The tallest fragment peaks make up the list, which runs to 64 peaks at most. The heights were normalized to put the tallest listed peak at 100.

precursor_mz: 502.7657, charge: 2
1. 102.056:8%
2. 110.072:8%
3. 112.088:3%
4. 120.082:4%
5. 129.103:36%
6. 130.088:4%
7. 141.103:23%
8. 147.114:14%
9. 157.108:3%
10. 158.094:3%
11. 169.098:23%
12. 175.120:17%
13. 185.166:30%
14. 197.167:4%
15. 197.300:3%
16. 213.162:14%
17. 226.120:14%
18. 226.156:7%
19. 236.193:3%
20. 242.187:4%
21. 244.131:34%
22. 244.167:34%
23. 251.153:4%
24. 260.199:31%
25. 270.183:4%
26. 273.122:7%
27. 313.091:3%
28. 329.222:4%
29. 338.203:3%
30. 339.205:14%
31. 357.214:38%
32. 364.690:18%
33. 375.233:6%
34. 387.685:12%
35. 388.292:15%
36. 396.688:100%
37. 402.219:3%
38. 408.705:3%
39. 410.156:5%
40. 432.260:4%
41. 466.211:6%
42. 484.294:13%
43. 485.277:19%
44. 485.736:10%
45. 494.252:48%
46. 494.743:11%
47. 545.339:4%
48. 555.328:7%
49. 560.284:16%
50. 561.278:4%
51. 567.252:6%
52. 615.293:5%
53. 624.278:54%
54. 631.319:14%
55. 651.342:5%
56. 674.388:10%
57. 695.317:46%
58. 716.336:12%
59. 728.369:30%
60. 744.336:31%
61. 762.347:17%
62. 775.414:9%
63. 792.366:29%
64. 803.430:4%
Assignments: {"y1+ +R": 175.120, "y4+ +GM[Oxidation]S": 466.211, "y5+ +T": 567.252, "y6+ +G": 624.278, "y7+ +A": 695.317, "y8+ +P": 792.366, "y8++": 396.688, "b2+ +LV": 213.162, "y1-H2O+": 157.108, "y1-NH3+": 158.094, "y6-CH4SO+": 560.284, "y7-CH4SO+": 631.319, "y8-CH4SO+": 728.369, "y8-CH4SO++": 364.690, "y8-H2O++": 387.685, "a2+": 185.166, "prec-NH3++": 494.252, "int(PAG)": 226.120, "imm(R-NH3)": 112.088}
What it could be: {"LVPAGTGM[Oxidation]SR": "99%"}
Modifications: oxidation on M8; Calculated mass: 1003.5121 Da; Precursor error: +4.8 ppm; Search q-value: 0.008; Stretches of unproven order: L1-V2, G7-S9

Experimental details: Sample organism: Desulfofundulus sp. TPOSR. Sample details: strain: TPOSR (DSM 110707); genome: GCF_011393055.1; material: cells; treatment: lactate (20 mM) as electron donor; time: mid-exponential phase. Digestion protease: trypsin. Instrument = Orbitrap Exploris 480; fragmentation = HCD.